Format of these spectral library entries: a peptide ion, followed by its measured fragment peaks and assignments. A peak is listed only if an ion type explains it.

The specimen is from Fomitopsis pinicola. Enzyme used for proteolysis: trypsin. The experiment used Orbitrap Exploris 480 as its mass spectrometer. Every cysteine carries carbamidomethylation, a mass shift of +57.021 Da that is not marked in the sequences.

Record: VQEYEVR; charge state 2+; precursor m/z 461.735
136.08 50 immonium Y
175.12 55 y1
211.11 20 b2-NH3
228.13 15 b2
274.19 39 y2
403.20 27 y6-H2O²⁺
566.29 39 y4
695.33 100 y5
806.37 48 y6-NH3
823.39 35 y6
Confidence: 99%

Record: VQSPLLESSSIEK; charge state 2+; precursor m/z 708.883
129.10 18 y1-H2O
200.14 19 a2
211.11 20 b2-NH3
228.13 100 b2
298.18 19 int SPL
315.17 20 b3
551.81 21 y10²⁺
563.30 22 y5
650.34 32 y6
779.38 39 y7
892.47 26 y8
1102.60 71 y10
1189.63 74 y11
Confidence: 99%

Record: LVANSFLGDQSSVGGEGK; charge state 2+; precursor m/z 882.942
129.10 33 y1-H2O
185.16 77 a2
204.14 36 y2
213.16 58 b2
447.22 69 y5
546.28 36 y6
633.32 33 y7
720.35 34 y8
1020.46 100 y11
1133.54 47 y12
1280.63 53 y13
Confidence: 99%

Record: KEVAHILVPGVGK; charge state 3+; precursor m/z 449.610
129.10 78 y1-H2O
130.09 27 y1-NH3
147.11 28 y1
186.12 13 y2-H2O
204.14 43 y2
254.15 33 int VPG
274.65 15 b5-NH3²⁺
283.16 29 b5²⁺
311.17 19 int PGVG
331.19 22 b6-NH3²⁺
339.70 20 b6²⁺
360.22 14 y4
440.25 12 y5-NH3
457.28 100 y5
548.29 26 b5-NH3
556.35 26 y6
565.31 66 b5
661.36 12 b6-NH3
669.43 19 y7
Confidence: 99%

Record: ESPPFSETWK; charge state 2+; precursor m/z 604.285
120.08 39 immonium F
129.10 50 y1-H2O
130.09 17 y1-NH3
147.11 32 y1
159.09 51 immonium W
189.09 18 a2
447.72 20 y7²⁺
496.25 99 y8²⁺
650.31 19 y5
797.39 27 y6
894.43 100 y7
Confidence: 99%